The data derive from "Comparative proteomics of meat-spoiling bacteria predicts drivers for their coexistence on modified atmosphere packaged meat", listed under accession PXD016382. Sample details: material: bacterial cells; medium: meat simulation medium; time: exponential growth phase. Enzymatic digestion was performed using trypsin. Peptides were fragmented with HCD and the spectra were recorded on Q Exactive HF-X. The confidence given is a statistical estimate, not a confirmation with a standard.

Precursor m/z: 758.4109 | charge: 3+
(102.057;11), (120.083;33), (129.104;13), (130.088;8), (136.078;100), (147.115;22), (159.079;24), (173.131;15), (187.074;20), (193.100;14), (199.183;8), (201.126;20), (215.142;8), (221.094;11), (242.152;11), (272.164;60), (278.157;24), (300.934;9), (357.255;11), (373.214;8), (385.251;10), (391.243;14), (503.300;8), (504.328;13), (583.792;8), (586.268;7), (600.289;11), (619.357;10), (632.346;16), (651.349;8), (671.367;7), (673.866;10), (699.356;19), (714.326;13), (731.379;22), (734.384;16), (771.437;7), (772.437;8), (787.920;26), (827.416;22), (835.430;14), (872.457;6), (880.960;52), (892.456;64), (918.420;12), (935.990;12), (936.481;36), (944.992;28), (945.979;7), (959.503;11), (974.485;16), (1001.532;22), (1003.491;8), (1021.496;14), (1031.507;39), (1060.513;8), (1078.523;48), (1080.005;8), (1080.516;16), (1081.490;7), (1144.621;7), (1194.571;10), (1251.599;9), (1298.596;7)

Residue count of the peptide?
20 amino acid residues.

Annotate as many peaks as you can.
- 503.300: y(4)
- 632.346: y(5)
- 959.503: y(8)
- 1144.621: y(10)
- 673.866: y(12)²⁺
- 731.379: y(13)²⁺
- 787.920: y(14)²⁺
- 880.960: y(15)²⁺
- 944.992: y(16)²⁺
- 1001.532: y(17)²⁺
- 159.079: b(2)
- 272.164: b(3)
- 385.251: b(4)
- 936.481: b(17)²⁺
- 872.457: y(15)-NH3²⁺
- 935.990: y(16)-H2O²⁺
- 357.255: a(4)
- 102.057: E immonium

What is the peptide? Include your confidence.
TGLIQWLDTTGKNNVETLNR
Probability correct: 99%
Could also be: none in contention
Looks chimeric with: ISFDHVQFGYGEGTDDLLMK/3 at m/z 758.04, with y(1) 147.115, b(2) 201.126, y(2) 278.157, y(3) 391.243, y(4) 504.328, b(5) 600.289, y(5) 619.357, b(6) 699.356, y(6) 734.384, b(7) 827.416, y(7) 835.430, y(8) 892.456, b(8) 974.485, y(9) 1021.496, b(9) 1031.507, y(10) 1078.523, b(10) 1194.571, b(11) 1251.599